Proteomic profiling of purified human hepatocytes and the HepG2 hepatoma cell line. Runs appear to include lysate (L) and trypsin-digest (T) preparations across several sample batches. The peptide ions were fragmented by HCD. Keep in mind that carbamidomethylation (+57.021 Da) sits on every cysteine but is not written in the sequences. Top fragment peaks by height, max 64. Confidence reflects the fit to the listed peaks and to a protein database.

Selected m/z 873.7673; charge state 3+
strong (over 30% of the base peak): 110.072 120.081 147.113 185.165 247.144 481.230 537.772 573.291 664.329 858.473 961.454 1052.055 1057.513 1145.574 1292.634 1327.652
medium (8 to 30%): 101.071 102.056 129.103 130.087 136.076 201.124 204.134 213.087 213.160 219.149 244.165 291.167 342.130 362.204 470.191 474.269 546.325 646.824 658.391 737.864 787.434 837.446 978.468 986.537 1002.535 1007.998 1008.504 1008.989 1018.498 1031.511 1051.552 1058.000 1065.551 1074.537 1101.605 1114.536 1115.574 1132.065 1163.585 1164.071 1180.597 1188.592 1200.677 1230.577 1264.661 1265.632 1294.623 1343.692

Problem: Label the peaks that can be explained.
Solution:
y4: 474.269
y6 +AL: 658.391
y7 +E: 787.434
y8 +A: 858.473
y9 +Q: 986.537
y10 +E: 1115.574
y12 +PD: 1327.652
y12²⁺: 664.329
y13²⁺ +F: 737.864
b7: 961.454
b7²⁺: 481.230
b8 +I: 1074.537
b8²⁺: 537.772
b9 +A: 1145.574
b9²⁺: 573.291
b10 +F: 1292.634
b10²⁺: 646.824
y18-H2O²⁺: 1008.504
y18-NH3²⁺: 1008.989
b8-NH3: 1057.513
int. PD: 213.087
int. PDE: 342.130
int. PDEQ: 470.191
immonium Q: 101.071
immonium E: 102.056
immonium H: 110.072
immonium F: 120.081
immonium Y: 136.076

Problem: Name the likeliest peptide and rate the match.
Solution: HYREIFDIAFPDEQAEALAVER 0.99

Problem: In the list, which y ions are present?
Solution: y4, y6, y7, y8, y9, y10, y12 and y13.

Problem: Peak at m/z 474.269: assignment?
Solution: The ion y4 gives the peak at m/z 474.269; it corresponds to the last 4 residues (AVER), charge 1+.

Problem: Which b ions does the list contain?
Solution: b7, b8, b9 and b10.